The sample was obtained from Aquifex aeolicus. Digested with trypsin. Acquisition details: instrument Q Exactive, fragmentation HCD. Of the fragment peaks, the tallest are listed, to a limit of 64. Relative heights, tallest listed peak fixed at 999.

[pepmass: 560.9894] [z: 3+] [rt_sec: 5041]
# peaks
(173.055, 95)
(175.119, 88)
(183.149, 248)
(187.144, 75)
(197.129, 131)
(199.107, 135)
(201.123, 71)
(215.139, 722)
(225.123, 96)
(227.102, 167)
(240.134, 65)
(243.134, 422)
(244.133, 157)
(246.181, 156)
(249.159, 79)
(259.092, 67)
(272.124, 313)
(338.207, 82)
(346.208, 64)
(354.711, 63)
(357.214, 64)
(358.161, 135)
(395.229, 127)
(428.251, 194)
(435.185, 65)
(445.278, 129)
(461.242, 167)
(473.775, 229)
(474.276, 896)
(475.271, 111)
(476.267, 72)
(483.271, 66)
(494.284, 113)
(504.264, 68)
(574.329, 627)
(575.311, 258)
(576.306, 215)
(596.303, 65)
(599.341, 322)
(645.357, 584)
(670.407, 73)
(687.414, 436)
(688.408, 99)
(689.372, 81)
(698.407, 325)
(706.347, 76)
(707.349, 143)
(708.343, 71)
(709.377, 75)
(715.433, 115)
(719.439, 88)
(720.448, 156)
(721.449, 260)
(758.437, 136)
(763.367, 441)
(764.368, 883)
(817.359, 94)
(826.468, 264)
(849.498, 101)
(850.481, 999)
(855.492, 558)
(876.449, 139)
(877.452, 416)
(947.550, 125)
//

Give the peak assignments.
445.278: y4 | 645.357: y6 | 758.437: y7 | 855.492: y8 | 428.251: y8^2 | 599.341: b5 | 698.407: b6 | 826.468: b7 | 357.214: y3-17 | 483.271: y9-18^2 | 272.124: internal AEA | 358.161: internal VEE | 596.303: internal PIAEAN

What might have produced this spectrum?
KIVEEVQPIAEANIK
Match probability: 99%

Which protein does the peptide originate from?
Trigger factor (tig, O67358), residues 367 to 381.

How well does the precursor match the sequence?
The calculated m/z is 560.9892, so the error is +0.3 ppm.

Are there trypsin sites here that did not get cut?
Cleavage was missed after K1, for a total of 1.

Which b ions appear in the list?
b5, b6 and b7.